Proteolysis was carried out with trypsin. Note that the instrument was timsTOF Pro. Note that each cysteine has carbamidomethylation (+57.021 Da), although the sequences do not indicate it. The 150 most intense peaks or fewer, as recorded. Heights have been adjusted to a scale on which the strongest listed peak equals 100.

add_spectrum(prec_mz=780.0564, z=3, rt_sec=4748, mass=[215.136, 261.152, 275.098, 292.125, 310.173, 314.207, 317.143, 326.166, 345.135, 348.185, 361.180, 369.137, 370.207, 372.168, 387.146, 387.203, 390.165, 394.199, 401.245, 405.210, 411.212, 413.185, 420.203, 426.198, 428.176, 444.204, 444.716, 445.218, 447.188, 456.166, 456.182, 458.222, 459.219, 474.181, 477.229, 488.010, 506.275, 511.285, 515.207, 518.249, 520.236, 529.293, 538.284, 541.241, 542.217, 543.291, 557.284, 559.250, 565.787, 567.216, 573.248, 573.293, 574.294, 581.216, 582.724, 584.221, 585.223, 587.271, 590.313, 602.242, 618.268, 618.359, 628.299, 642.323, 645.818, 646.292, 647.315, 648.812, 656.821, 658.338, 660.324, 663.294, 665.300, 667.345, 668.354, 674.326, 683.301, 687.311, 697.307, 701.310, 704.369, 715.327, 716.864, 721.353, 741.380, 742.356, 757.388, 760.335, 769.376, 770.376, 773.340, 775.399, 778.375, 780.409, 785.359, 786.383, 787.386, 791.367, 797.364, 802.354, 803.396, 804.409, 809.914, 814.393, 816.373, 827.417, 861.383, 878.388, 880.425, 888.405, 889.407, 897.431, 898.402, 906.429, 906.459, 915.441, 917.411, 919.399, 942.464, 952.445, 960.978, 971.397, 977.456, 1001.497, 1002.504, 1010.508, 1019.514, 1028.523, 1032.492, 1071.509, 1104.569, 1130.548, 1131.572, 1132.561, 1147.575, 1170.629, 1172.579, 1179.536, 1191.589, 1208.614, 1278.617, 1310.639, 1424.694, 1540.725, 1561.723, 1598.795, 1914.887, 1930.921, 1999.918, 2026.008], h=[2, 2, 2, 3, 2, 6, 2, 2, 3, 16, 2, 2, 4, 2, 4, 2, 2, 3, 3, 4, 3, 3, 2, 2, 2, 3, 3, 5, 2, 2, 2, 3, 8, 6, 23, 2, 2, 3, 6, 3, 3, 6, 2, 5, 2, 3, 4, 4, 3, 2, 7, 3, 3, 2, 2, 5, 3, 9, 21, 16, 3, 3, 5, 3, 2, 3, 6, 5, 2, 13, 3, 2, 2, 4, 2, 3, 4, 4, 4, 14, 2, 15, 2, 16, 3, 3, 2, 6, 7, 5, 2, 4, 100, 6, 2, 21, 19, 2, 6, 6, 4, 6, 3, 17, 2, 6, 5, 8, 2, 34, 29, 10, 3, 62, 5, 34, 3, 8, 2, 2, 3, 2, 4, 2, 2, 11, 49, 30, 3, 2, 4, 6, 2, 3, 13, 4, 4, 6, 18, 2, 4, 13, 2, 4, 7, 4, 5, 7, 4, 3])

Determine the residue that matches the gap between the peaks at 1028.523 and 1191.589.
With a residue mass of 163.063, tyrosine (Y) matches the gap of 163.066.

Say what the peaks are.
261.15 y2 +NK
348.19 y3 +S
477.23 y4 +E
590.31 y5 +L
721.35 y6 +M
361.18 y6++
778.38 y7 +G
906.43 y8 +Q
1019.51 y9 +L
1147.58 y10 +Q
1310.64 y11 +Y
215.14 b2 +TI
314.21 b3 +V
529.29 b5 +SQ
658.34 b6 +E
915.44 b8 +EQ
1028.52 b9 +I
1191.59 b10 +Y
459.22 y4-H2O
573.29 y5-NH3
444.72 y8-H2O++
1001.50 y9-H2O
1130.55 y10-NH3
647.32 y11-NH3++
511.29 b5-H2O
769.38 b7-H2O
897.43 b8-H2O
1010.51 b9-H2O
370.21 int QLQ
405.21 int QIY
474.18 int SQEE
515.21 int QEEQ
574.29 y5-NH3 isotope
770.38 b7-H2O isotope
1002.50 y9-H2O isotope

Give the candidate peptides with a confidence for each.
TIVSQEEQIYQLQGMLESNK
P(correct): 99%
Also possible: n/a

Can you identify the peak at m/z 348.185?
The peak at m/z 348.185 is assigned to y3, which represents the last 3 residues (SNK), charge 1+.

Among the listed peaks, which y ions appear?
y2, y3, y4, y5, y6, y7, y8, y9, y10 and y11.